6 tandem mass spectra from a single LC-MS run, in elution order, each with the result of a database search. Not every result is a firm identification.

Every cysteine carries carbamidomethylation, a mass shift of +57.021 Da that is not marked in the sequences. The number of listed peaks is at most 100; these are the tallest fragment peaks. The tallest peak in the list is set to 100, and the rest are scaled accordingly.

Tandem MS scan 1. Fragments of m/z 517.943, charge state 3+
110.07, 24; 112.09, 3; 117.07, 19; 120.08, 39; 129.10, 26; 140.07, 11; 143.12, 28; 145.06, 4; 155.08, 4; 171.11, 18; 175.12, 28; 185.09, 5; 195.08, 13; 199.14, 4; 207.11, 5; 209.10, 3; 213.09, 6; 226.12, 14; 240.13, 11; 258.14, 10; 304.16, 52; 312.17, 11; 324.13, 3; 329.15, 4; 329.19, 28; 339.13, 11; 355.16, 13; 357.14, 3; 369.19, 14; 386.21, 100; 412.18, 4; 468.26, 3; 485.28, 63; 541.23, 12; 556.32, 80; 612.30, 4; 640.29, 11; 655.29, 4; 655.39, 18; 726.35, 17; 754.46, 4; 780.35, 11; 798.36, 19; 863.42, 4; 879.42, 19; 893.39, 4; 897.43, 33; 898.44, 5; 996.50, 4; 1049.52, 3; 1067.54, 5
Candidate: EKPQEGEVVAVGPGR
Match confidence: confident, 99%
Assignments:
175.12 y1
329.19 y3
386.21 y4
485.28 y5
556.32 y6
655.39 y7
754.46 y8
258.14 b2
612.30 b5
798.36 b7
897.43 b8
996.50 b9
1067.54 b10
312.17 y3-NH3
369.19 y4-NH3
468.26 y5-NH3
240.13 b2-H2O
780.35 b7-H2O
879.42 b8-H2O
1049.52 b10-H2O
143.12 internal-VA-CO
155.08 internal-GP
171.11 internal-VA
199.14 internal-VV
226.12 internal-PQ
355.16 internal-PQE
412.18 internal-PQEG
541.23 internal-PQEGE
640.29 internal-PQEGEV
112.09 imm(R-NH3)

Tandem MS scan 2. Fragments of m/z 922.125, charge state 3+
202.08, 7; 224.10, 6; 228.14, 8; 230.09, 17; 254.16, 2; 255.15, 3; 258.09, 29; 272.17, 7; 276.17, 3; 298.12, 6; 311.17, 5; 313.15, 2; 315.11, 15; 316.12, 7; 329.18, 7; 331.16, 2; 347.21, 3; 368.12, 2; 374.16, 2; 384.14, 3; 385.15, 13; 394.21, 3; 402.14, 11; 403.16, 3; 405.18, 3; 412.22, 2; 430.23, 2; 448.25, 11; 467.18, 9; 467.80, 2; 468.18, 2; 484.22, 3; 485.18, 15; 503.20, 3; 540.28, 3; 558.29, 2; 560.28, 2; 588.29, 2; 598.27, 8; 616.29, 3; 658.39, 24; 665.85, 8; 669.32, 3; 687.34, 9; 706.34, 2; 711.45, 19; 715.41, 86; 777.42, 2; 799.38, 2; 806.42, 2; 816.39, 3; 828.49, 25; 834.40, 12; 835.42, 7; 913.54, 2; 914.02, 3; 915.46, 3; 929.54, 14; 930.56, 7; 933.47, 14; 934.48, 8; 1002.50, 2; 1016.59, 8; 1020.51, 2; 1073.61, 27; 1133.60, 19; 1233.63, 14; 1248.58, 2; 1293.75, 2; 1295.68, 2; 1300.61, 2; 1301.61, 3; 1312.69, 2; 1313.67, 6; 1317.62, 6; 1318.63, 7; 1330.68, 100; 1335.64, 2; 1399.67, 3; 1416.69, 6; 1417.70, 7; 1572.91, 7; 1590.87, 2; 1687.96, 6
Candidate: AGVTTQEFVSNNSVPCGSTIGPITATR
Match confidence: confident, 99%
Assignments:
276.17 y2
347.21 y3
448.25 y4
658.39 y6
715.41 y7
828.49 y8
929.54 y9
1016.59 y10
1073.61 y11
1233.63 y12
1330.68 y13
665.85 y13++
1318.63 y25++
228.14 b3
329.18 b4
430.23 b5
558.29 b6
687.34 b7
834.40 b8
933.47 b9
1020.51 b10
1248.58 b12
1335.64 b13
1312.69 y13-H2O
1313.67 y13-NH3
311.17 b4-H2O
412.22 b5-H2O
540.28 b6-H2O
669.32 b7-H2O
816.39 b8-H2O
915.46 b9-H2O
1002.50 b10-H2O
1317.62 b13-H2O
1416.69 b14-H2O
202.08 internal-SN
230.09 internal-PC-CO
258.09 internal-PC
298.12 internal-SNN-H2O
313.15 internal-TTQ-H2O
315.11 internal-PCG
316.12 internal-SNN
331.16 internal-TTQ
402.14 internal-PCGS
403.16 internal-SNNS
405.18 internal-QEF
503.20 internal-PCGST
1417.70 b14-H2O isotope

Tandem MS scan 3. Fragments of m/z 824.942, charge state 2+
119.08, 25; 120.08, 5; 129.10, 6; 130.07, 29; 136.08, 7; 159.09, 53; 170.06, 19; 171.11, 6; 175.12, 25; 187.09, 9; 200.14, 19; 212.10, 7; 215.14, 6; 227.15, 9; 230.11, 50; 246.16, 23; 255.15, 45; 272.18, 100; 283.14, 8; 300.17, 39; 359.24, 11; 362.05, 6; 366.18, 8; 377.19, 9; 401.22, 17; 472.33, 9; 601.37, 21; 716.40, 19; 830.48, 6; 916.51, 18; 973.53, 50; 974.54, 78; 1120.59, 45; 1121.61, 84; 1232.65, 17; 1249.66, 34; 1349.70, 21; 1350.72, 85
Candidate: WLTQFGSLDELIAR
Match confidence: confident, 99%
Assignments:
175.12 y1
246.16 y2
359.24 y3
472.33 y4
601.37 y5
716.40 y6
916.51 y8
973.53 y9
1120.59 y10
1349.70 y12
300.17 b2
401.22 b3
272.18 a2
212.10 internal-TQ-H2O
215.14 internal-LT
230.11 internal-TQ
120.08 imm(F)
159.09 imm(W)

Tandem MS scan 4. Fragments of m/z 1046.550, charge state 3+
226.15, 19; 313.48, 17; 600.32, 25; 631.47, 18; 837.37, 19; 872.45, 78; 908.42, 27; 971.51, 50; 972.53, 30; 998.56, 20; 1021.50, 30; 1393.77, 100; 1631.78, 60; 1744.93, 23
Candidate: RDYSSEVAIGPVDLEIPAGGITALIGPNGAGK
Match confidence: possible, 60%
Assignments:
600.32 y7
998.56 y11
1393.77 y16
837.37 b7
908.42 b8
1021.50 b9
1631.78 b15

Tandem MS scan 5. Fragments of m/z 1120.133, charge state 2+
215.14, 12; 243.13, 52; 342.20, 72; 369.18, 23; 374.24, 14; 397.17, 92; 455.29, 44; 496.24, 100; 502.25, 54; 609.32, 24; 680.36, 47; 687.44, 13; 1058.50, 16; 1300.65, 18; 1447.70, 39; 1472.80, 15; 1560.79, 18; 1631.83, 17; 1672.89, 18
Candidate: ELVIIAEDVEGEALATLVLNK
Match confidence: probable, 90%
Assignments:
374.24 y3
687.44 y6
243.13 b2
342.20 b3
455.29 b4
215.14 a2

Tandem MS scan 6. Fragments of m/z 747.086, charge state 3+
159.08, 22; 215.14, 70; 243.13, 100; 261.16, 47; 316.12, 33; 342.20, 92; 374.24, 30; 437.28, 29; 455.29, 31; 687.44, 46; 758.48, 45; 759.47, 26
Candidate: ELVIIAEDVEGEALATLVLNK
Match confidence: probable, 90%
Assignments:
261.16 y2
374.24 y3
687.44 y6
758.48 y7
243.13 b2
342.20 b3
455.29 b4
437.28 b4-H2O
215.14 a2
316.12 internal-AED

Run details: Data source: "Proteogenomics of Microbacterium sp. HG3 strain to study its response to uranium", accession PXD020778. The sample analysed here came from Microbacterium sp. Sample details: strain: HG3. Peptides were produced with trypsin as the protease. The mass spectrometer used for acquisition was Q Exactive HF.